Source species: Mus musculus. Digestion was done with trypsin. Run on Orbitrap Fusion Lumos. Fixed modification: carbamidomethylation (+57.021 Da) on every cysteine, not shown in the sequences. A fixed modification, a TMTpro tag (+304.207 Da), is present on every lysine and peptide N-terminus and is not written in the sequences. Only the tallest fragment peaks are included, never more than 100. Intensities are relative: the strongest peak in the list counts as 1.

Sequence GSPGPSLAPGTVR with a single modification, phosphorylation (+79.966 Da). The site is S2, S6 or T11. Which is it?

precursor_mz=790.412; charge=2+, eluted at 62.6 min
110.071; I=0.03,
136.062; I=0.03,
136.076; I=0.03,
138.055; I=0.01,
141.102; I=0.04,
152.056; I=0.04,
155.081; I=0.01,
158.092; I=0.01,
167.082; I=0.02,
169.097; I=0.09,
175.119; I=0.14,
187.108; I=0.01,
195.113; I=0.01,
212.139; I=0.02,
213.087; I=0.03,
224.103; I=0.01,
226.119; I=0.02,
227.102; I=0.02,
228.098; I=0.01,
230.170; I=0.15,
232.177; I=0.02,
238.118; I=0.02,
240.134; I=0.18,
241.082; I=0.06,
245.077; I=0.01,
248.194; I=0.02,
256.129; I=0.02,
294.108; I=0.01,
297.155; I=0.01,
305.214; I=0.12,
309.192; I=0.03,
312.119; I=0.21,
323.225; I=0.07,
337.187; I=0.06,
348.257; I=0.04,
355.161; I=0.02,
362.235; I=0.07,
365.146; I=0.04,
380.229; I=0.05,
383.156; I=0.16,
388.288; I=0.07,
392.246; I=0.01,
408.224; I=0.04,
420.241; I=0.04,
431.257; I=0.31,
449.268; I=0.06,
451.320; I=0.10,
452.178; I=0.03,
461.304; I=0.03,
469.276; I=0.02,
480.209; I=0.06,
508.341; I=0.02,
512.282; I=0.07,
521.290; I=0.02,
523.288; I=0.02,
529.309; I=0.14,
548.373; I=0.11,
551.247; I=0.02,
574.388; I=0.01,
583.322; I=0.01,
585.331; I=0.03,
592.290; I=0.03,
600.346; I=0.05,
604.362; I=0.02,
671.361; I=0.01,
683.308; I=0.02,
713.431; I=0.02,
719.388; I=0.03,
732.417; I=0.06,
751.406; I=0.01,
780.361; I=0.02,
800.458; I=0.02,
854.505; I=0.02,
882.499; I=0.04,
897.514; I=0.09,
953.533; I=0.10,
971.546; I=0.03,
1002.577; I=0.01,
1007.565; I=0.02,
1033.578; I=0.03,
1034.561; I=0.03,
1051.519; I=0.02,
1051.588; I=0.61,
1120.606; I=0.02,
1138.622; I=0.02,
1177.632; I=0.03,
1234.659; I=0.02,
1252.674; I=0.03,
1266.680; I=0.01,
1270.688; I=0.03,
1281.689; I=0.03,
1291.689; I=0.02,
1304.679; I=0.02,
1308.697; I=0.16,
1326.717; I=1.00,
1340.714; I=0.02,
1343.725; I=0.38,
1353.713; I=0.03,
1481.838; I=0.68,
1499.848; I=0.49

The modification is placed on S2, which gives GS(+79.97)PGPSLAPGTVR. The fragment evidence, b4 at 683.308, y9 at 897.514 and y11 at 1051.588, agrees with S2 but not with S6. Take y5 at 529.309, y9 at 897.514 and y11 at 1051.588: this evidence fits S2 and not T11.

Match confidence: 99%
Ions assigned: 1051.588 = y11, 431.257 = b2-H3PO4, 529.309 = y5, 175.119 = y1, 305.214 = cleaved tag, 953.533 = b8-H3PO4, 897.514 = y9, 362.235 = b1, 512.282 = y5-NH3, 600.346 = y6, 882.499 = b7-H3PO4, 1033.578 = y11-H2O, 1034.561 = y11-NH3, 585.331 = b4-H3PO4, 226.119 = internal APG, 683.308 = b4, 256.129 = internal PGT, 1120.606 = y12-H3PO4, 1051.519 = b8, 238.118 = internal PGT-H2O, 713.431 = y7, 523.288 = internal PGPSLA, 800.458 = y8, 780.361 = b5, 158.092 = y1-NH3, 583.322 = y6-NH3